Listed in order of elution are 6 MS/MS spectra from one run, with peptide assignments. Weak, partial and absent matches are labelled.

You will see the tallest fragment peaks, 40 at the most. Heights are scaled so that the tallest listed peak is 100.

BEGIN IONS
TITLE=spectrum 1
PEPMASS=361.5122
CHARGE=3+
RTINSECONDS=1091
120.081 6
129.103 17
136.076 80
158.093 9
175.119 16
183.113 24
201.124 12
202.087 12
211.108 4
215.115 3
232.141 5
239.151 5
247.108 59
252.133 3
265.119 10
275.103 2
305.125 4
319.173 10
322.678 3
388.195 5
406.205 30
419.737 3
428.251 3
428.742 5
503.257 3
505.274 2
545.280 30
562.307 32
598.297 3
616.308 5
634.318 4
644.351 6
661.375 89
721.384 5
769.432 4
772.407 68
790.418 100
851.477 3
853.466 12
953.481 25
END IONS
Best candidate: EYEVRSSGR
Confidence: 0.99
Elemental formula: C44H71N15O17 | Precursor mass error: -0.4 ppm | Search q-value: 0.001 | From protein: Testis-specific Y-encoded-like protein 1 (TSPYL1, Q9H0U9) | Protein positions: 339-347 | Species: Homo sapiens
Marked peaks:
- 136.076: immonium Y
- 158.093: y1-NH3
- 175.119: y1
- 215.115: y2-NH3
- 232.141: y2
- 265.119: a2
- 275.103: b2-H2O
- 319.173: y3
- 322.678: y6-NH3++
- 388.195: y4-H2O
- 406.205: y4
- 545.280: y5-NH3
- 562.307: y5
- 644.351: y6-NH3
- 661.375: y6
- 772.407: y7-H2O
- 790.418: y7
- 953.481: y8

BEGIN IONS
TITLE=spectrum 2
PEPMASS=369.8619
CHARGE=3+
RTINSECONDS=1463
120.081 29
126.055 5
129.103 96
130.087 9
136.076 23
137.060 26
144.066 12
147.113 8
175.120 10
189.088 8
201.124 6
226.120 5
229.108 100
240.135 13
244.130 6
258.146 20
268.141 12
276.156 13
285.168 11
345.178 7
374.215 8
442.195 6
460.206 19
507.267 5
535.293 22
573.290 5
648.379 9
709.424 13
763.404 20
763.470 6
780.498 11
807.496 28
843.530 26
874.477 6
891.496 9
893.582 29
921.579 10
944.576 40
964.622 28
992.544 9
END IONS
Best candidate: DTKDIMKEK
Confidence: 0.99
Elemental formula: C46H82N12O17S | Precursor mass error: -0.3 ppm | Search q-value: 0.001 | From protein: Actin-binding protein WASF2 (WASF2, Q9Y6W5) | Protein positions: 167-175 | Species: Homo sapiens
Marked peaks:
- 129.103: y1-H2O
- 130.087: y1-NH3
- 147.113: y1
- 189.088: a2
- 258.146: y2-H2O
- 276.156: y2
- 345.178: b3
- 442.195: b4-H2O
- 460.206: b4
- 535.293: y4
- 573.290: b5
- 648.379: y5
- 763.404: y6
- 874.477: y7-NH3
- 891.496: y7
- 992.544: y8

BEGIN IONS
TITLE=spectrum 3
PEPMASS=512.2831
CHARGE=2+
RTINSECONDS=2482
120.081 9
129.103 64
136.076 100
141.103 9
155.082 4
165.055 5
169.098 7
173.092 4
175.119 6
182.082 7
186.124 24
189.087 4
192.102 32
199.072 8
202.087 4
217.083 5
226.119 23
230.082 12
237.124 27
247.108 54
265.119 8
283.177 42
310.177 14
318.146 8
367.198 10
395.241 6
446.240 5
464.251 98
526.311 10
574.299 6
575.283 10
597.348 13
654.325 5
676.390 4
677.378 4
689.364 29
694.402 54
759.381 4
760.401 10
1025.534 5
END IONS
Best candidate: ESLPATHIR
Confidence: 0.99
Elemental formula: C44H74N14O14 | Precursor mass error: +0.7 ppm | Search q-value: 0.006
Marked peaks:
- 175.119: y1
- 189.087: a2
- 199.072: b2-H2O
- 217.083: b2
- 395.241: y7-H2O++
- 526.311: y4
- 597.348: y5
- 676.390: y6-H2O
- 677.378: y6-NH3
- 694.402: y6

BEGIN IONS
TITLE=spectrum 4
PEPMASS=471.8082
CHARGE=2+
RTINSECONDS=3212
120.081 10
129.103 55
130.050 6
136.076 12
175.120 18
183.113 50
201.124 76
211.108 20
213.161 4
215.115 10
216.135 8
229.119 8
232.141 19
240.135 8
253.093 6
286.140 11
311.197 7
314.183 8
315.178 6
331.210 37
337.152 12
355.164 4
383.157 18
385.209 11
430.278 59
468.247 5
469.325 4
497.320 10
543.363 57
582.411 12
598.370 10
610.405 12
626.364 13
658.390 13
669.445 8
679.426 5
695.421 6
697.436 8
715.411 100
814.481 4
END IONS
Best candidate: RLLNLSKV
Confidence: 0.45
Lower-ranked matches: RQIVLSKV (0.10); anything else (0.45)
Different peptides fit this precursor.
Marked peaks under the best match:
- 469.325: a4
- 497.320: b4
- 582.411: a5
- 610.405: b5
- 669.445: a6
- 679.426: b6-H2O
- 697.436: b6

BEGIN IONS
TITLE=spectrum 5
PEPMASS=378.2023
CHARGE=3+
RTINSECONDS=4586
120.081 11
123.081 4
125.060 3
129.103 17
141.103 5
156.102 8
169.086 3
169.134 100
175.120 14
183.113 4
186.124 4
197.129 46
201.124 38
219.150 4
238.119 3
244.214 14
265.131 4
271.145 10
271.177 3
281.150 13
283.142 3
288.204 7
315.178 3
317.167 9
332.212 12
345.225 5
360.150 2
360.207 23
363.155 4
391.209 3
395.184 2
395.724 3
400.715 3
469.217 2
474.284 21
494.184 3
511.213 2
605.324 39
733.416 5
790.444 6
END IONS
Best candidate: DINGKMWLR
Confidence: 0.99
Elemental formula: C50H81N15O13S | Precursor mass error: -0.7 ppm | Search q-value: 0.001 | From protein: E3 ubiquitin-protein ligase RNF213 (RNF213, Q63HN8) | Protein positions: 2081-2089 | Species: Homo sapiens
Marked peaks:
- 175.120: y1
- 201.124: a2
- 271.177: y2-NH3
- 288.204: y2
- 317.167: int. GKM
- 395.724: y6++
- 474.284: y3
- 605.324: y4
- 733.416: y5
- 790.444: y6

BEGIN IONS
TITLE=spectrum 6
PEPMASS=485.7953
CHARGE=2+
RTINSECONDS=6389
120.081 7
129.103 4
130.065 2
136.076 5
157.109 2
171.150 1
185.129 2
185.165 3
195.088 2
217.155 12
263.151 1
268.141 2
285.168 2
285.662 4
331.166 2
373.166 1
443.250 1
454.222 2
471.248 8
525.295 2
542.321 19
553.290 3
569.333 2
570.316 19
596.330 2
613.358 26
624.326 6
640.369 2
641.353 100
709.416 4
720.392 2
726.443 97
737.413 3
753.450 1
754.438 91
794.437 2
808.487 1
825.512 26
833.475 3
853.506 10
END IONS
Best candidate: RQWVALVV
Confidence: 0.99
Elemental formula: C46H75N13O10 | Precursor mass error: +0.1 ppm | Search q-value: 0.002
Marked peaks:
- 185.129: int. AL
- 217.155: y2
- 268.141: b2-NH3
- 285.168: b2
- 285.662: b4++
- 443.250: a3
- 454.222: b3-NH3
- 471.248: b3
- 542.321: a4
- 553.290: b4-NH3
- 570.316: b4
- 613.358: a5
- 624.326: b5-NH3
- 641.353: b5
- 726.443: a6
- 737.413: b6-NH3
- 754.438: b6
- 825.512: a7
- 853.506: b7

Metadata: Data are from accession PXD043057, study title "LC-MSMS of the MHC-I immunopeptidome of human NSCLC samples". Organism of origin: Homo sapiens. Sample conditions: material: lung tumor tissue; clinical group: non-small cell lung carcinoma; extract: MHC class I immunoprecipitation (W6/32), eluted peptides. The spectra come from peptides that were not subjected to protease digestion. Instrument for these spectra: orbitrap.